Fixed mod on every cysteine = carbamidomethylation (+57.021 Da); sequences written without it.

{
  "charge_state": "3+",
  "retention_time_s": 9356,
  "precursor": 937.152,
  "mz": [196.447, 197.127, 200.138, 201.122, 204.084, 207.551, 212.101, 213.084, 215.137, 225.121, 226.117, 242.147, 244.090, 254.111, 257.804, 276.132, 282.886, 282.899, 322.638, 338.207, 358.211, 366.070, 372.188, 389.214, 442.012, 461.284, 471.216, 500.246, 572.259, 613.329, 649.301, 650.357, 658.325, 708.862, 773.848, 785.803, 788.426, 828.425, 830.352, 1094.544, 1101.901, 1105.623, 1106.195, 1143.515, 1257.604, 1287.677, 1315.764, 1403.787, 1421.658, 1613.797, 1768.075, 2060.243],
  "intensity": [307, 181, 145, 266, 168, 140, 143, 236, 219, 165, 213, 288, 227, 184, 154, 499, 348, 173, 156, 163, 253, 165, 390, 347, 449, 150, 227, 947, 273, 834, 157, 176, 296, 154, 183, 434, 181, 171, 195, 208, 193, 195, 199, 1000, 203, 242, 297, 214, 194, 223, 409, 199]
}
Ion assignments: y5 at 658.325, y9 at 1143.515, y9^2 at 572.259, y13 at 1613.797, b2 at 225.121, b3 at 372.188, b4 at 500.246, b5 at 613.329, a2 at 197.127, internal PFL at 358.211, internal LFQ at 389.214, internal LQND at 471.216
Interpretation: [Gln->pyro-Glu]-QLFQLLLQNDPFLLPEVCPHYNK
ID confidence: 0.90
Chemical formula: C132H197N31O35S
Calculated mass: 2808.4309 Da
Explained intensity: 36%
Bonds covered: 7 of 22
Protein match: Poly (ADP-ribose) polymerase family, member 12a (PARP12, A0A671YKI1)
Organism: Sparus aurata
Neutral mass: 2808.434 Da
Order not fixed by the main ion series: Q1-L2, L6-D10, P11-L14, P15-C18, P19-K23

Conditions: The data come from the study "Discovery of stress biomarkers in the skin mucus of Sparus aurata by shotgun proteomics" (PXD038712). Sample from Sparus aurata. The sample: material: skin mucus; treatment: repeated net-handling. Protease: trypsin. Mass spectrometer: Q Exactive.